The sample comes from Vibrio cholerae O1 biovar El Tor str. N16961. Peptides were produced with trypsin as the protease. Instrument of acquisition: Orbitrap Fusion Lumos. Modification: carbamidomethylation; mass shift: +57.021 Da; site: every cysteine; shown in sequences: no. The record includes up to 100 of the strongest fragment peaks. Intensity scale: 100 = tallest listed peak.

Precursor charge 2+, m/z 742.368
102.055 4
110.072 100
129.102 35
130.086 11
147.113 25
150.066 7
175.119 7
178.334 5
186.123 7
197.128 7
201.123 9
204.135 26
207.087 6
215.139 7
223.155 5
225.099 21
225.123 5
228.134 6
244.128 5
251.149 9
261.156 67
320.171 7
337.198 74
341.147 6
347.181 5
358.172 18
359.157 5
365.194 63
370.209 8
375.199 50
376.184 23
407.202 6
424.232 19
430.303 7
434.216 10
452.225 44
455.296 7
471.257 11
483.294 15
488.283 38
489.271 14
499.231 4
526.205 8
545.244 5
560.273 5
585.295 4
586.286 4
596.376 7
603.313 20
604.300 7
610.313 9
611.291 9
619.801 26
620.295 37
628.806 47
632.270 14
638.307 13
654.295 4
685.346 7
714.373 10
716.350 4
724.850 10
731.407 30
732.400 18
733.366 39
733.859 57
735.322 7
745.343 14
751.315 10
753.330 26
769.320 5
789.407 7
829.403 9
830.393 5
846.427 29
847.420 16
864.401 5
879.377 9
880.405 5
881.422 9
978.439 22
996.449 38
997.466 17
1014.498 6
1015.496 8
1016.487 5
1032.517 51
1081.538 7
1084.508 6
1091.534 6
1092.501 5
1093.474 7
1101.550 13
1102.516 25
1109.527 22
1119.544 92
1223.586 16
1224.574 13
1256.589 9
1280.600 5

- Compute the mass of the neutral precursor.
  The neutral mass is 1482.721 Da, from (m/z − 1.00728) × 2.

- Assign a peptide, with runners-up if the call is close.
  GGLHSWDKDINGGK
ID confidence: 99%
Alternatives: none

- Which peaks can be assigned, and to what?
  Imm-H = 110.072 | y1-H2O+ = 129.102 | y1-NH3+ = 130.086 | y1+ = 147.113 | y2-H2O+ = 186.123 | y2+ = 204.135 | internal HS-H2O = 207.087 | internal LH-CO = 223.155 | internal HS = 225.099 | b3+ = 228.134 | y3-NH3+ = 244.128 | internal LH = 251.149 | y3+ = 261.156 | a4+ = 337.198 | b4-H2O+ = 347.181 | y4-NH3+ = 358.172 | internal DKD = 359.157 | b4+ = 365.194 | y4+ = 375.199 | a5+ = 424.232 | b5-H2O+ = 434.216 | b5+ = 452.225 | y5-NH3+ = 471.257 | y5+ = 488.283 | internal HSWD = 526.205 | y10++ = 560.273 | y6-H2O+ = 585.295 | y6-NH3+ = 586.286 | y6+ = 603.313 | a6+ = 610.313 | y11-H2O++ = 619.801 | b6-H2O+ = 620.295 | y11++ = 628.806 | b6+ = 638.307 | y12++ = 685.346 | y7-NH3+ = 714.373 | y7+ = 731.407 | precursor-H2O++ = 733.366 | precursor-NH3++ = 733.859 | b7-H2O+ = 735.322 | b7+ = 753.330 | y8-NH3+ = 829.403 | y8+ = 846.427 | b8-NH3+ = 864.401 | b8+ = 881.422 | b9-H2O+ = 978.439 | b9+ = 996.449 | y9-H2O+ = 1014.498 | y9-NH3+ = 1015.496 | y9+ = 1032.517 | a10+ = 1081.538 | b10-H2O+ = 1091.534 | b10-NH3+ = 1092.501 | y10-H2O+ = 1101.550 | y10-NH3+ = 1102.516 | b10+ = 1109.527 | y10+ = 1119.544 | b11+ = 1223.586 | y11+ = 1256.589 | b12+ = 1280.600

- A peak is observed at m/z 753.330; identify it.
  Peak m/z 753.330 -> b7+: the first 7 residues (GGLHSWD), charge 1+.

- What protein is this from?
  Outer membrane protein beta-barrel domain-containing protein (VC_1384, Q9KS75), residues 98 to 111.